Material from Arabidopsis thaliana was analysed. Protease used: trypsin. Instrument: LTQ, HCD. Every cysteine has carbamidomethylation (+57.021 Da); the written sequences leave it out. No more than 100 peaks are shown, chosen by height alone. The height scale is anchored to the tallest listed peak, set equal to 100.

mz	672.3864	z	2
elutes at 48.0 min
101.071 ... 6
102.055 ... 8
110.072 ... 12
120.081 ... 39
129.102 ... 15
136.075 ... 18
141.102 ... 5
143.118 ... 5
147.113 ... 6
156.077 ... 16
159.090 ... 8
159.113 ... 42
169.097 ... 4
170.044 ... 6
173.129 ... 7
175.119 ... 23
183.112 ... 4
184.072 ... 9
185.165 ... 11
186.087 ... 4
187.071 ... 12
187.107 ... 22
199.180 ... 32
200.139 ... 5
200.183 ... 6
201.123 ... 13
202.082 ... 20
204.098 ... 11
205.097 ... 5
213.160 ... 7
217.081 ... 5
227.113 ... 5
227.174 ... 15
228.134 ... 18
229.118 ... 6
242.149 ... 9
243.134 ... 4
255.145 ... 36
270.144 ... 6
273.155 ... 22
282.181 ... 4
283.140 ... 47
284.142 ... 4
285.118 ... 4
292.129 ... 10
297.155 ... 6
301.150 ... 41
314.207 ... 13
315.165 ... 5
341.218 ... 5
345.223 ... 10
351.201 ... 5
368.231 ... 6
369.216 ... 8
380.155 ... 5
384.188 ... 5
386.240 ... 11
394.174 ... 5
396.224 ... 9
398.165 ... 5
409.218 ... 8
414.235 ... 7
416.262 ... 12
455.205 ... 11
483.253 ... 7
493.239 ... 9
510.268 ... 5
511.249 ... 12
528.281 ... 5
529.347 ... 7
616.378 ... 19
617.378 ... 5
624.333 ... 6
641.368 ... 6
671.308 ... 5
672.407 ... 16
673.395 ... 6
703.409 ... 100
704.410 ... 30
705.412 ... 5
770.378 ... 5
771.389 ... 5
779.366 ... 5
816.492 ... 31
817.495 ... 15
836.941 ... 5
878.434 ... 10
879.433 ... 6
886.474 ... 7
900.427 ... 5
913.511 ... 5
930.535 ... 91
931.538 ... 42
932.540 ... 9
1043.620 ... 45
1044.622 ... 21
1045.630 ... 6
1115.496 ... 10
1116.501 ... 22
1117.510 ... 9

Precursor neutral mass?
1342.758 Da, which is the difference m/z − 1.00728 multiplied by 2.

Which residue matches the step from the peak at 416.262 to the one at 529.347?
For a gap of 113.085, the match is leucine or isoleucine (L/I), with residue mass 113.084.

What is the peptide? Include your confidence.
#1 GGSVINISSIAGIR	99%

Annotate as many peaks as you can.
- y1 +R, 175.119
- y3 +GI, 345.223
- y4 +A, 416.262
- y5 +I, 529.347
- y6 +S, 616.378
- y7 +S, 703.409
- y8 +I, 816.492
- y9 +N, 930.535
- y10 +I, 1043.620
- b3 +GGS, 202.082
- b4 +V, 301.150
- b5 +I, 414.235
- b6 +N, 528.281
- b7 +I, 641.368
- y9-NH3, 913.511
- b3-H2O, 184.072
- b4-H2O, 283.140
- b5-H2O, 396.224
- b6-H2O, 510.268
- b6-NH3, 511.249
- b7-NH3, 624.333
- a4, 273.155
- a5, 386.240
- SV-CO internal, 159.113
- SV-H2O internal, 169.097
- IS-CO internal, 173.129
- IS-H2O internal, 183.112
- VI-CO internal, 185.165
- SV internal, 187.107
- IN-CO internal, 200.139
- IS internal, 201.123
- VI internal, 213.160
- IN internal, 228.134
- IAG internal, 242.149
- NIS-H2O internal, 297.155
- NIS internal, 315.165
- INI internal, 341.218
- b4-H2O 13C, 284.142
- y6 13C, 617.378
- y7 13C, 704.410
- y7 13C2, 705.412
- y8 13C, 817.495
- y9 13C, 931.538
- y9 13C2, 932.540
- y10 13C, 1044.622
- y10 13C2, 1045.630

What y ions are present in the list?
y1, y3, y4, y5, y6, y7, y8, y9 and y10.